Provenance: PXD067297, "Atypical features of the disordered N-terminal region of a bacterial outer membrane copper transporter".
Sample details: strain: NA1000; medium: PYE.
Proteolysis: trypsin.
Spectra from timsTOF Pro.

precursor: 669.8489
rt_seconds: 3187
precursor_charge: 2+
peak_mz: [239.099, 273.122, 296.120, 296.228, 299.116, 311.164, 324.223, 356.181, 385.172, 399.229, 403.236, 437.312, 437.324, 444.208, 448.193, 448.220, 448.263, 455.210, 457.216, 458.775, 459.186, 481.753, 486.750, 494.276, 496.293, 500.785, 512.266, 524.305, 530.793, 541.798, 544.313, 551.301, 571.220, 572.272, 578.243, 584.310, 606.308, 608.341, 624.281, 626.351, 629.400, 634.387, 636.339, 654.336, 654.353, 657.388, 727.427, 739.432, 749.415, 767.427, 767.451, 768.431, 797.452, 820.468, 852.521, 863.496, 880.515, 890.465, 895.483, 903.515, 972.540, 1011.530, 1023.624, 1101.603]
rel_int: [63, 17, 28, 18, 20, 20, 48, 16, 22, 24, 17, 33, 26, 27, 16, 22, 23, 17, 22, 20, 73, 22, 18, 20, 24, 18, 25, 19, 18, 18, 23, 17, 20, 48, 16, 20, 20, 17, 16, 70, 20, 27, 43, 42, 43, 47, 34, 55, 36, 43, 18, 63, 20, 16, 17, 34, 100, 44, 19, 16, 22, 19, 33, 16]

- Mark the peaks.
  m/z 239.099: y2 +YG
m/z 296.120: y3 +G
m/z 459.186: y4 +Y
m/z 572.272: y5 +L
m/z 895.483: y8 +PLL
m/z 444.208: b5
m/z 654.353: b7 +PL
m/z 767.427: b8 +L
m/z 880.515: b9 +L
m/z 636.339: b7-H2O
m/z 749.415: b8-H2O
m/z 626.351: a7
m/z 739.432: a8
m/z 852.521: a9
m/z 437.312: int(PLLL)

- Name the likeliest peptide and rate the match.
  LDGSAPLLLYGYG
Assignment confidence: 0.99

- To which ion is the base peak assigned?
  The peak at m/z 880.515 is assigned to b9, which represents the first 9 residues (LDGSAPLLL), charge 1+.

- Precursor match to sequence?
  The m/z calculates to 669.8506, so the error is -2.6 ppm.